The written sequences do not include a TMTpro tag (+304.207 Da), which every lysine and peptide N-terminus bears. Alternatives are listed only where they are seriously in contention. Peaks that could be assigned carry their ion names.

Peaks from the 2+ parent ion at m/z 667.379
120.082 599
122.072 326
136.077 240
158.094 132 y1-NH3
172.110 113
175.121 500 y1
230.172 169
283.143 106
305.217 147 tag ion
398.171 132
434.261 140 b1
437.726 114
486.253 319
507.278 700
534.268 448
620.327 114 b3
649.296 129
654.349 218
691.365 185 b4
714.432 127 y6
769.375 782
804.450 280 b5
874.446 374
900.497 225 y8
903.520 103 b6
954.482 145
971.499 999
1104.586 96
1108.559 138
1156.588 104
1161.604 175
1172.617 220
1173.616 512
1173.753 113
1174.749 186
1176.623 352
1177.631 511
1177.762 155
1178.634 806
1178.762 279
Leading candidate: EGEALVQQR (near certain)
Modifications: only the fixed ones; Molecular formula: C50[13C]7H97N15[15N]2O19; Calculated monoisotopic mass: 1332.7322 Da; Species: Mus musculus; Stretches of unproven order: G2-E3

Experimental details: The sample originates from Mus musculus. Conditions of this sample: run type: fraction series; material: neocortex; fraction: basic pH fraction 30. Protein digestion was performed with trypsin. Mass spectrometer: Orbitrap Exploris 480. Fragmentation method: HCD.